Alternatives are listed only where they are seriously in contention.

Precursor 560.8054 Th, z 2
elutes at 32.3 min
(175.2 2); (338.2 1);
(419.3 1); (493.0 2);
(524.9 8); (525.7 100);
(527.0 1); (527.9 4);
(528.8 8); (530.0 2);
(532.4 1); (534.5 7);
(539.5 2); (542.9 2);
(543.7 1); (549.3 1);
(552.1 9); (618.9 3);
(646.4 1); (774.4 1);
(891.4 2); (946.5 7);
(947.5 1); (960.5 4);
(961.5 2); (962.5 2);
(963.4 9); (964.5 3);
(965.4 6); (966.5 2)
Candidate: [TMTpro]-NLNGAGDR 0.90
Mods: a TMTpro tag on the N-terminus; Formula: C39[13C]7H78N14[15N]2O16; Explained intensity: 9%; Order taken from the database: N1-D7
Assigned peaks:
  175.2 y(1)
  552.1 parent-H2O++
  946.5 b(7)
  947.5 b(7) 13C

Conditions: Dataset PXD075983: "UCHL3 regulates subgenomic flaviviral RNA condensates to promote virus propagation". This one is from Homo sapiens. Sample conditions: strain: HEK293; material: streptavidin pulldown of cell lysate; extract: biotinylated proteins (BASU proximity labelling, streptavidin enrichment); mixed conditions: ZIKV sfRNA-BoxB or control RNA motif, Zika virus or mock infection. Enzymatic digestion was performed using trypsin. Fragmentation: CID; instrument: Q Exactive HF. Fragment tolerance: 0.5 m/z.